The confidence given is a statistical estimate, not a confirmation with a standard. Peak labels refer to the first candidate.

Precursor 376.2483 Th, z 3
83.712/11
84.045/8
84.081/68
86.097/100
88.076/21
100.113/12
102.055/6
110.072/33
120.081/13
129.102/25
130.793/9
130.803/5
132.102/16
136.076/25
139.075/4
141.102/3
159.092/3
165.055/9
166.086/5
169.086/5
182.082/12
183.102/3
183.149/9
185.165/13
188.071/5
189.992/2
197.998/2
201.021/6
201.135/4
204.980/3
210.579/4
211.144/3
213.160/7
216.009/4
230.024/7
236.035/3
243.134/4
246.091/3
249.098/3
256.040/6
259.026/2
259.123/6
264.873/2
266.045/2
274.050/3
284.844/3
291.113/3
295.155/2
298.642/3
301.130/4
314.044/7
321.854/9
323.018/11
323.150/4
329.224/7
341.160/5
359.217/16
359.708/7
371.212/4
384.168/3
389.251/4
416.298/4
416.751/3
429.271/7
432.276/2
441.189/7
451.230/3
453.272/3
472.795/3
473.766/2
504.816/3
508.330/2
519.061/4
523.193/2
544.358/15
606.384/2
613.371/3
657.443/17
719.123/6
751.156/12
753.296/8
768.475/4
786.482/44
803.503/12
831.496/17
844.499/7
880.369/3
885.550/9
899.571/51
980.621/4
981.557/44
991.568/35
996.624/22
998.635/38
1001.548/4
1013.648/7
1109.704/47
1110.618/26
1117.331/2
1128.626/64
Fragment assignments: 132.102 is y1, 416.298 is y3, 544.358 is y4, 657.443 is y5, 329.224 is y5^2+, 786.482 is y6, 899.571 is y7, 998.635 is y8, 768.475 is y6-H2O, 980.621 is y8-H2O, 211.144 is b2-NH3, 453.272 is b4-NH3, 84.045 is imm. E-H2O, 84.081 is imm. K-NH3, 86.097 is imm. L/I, 102.055 is imm. E
Possible identities: {"KVLELQRKL": "firm"}
Error: -0.3 ppm | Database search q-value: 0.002 | Protein: Early endosome antigen 1 (EEA1, Q15075) | Residues: 1312-1320 | Protein's organism: Homo sapiens | Observed mass: 1125.723 Da | Order taken from the database: R7-K8

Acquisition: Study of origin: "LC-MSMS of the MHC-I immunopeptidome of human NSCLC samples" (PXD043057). This sample is of Homo sapiens origin. The experiment did not involve protease digestion of the sample. Data were collected on orbitrap.